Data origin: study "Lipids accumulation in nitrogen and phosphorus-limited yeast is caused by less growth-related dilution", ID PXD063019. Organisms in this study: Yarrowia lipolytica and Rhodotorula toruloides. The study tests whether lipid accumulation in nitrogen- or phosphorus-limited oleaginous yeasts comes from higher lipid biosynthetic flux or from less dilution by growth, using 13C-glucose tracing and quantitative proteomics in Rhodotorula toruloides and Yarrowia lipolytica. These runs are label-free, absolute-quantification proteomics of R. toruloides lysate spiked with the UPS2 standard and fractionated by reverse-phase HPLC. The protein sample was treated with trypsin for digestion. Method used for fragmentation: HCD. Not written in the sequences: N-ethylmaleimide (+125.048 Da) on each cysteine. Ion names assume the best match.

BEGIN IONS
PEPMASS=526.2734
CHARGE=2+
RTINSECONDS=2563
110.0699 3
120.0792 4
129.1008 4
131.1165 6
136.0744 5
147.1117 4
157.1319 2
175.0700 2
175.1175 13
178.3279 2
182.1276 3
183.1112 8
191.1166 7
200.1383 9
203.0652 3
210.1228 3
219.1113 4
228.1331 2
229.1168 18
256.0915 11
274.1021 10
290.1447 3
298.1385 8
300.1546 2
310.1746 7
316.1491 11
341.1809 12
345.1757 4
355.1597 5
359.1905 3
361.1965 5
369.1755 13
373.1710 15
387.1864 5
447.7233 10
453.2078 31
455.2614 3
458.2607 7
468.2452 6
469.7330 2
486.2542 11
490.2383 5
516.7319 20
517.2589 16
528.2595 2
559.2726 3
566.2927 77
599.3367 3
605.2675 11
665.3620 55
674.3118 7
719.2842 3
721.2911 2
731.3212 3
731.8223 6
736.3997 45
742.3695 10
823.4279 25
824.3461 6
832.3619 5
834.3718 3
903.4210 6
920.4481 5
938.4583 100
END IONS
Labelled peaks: 136.0744: immonium Y, 175.0700: int. N(+0.98)S-CO, 175.1175: y1, 203.0652: int. N(+0.98)S, 229.1168: b2, 256.0915: int. N(+0.98)SA-H2O, 274.1021: int. N(+0.98)SA, 290.1447: y2, 298.1385: b3-H2O, 316.1491: b3, 359.1905: a4, 369.1755: b4-H2O, 373.1710: int. N(+0.98)SAV, 387.1864: b4, 453.2078: y3, 458.2607: a5, 468.2452: b5-H2O, 469.7330: y8²⁺, 486.2542: b5, 566.2927: y4, 599.3367: b6, 665.3620: y5, 736.3997: y6, 823.4279: y7, 920.4481: y8-H2O, 938.4583: y8
Sequence: LN(+0.98)SAVIYDR
Assignment confidence: 99%
Competing matches: none
Modified residues: deamidation on N2
Molecular formula: C46H74N12O16
Monoisotopic mass: 1050.5346 Da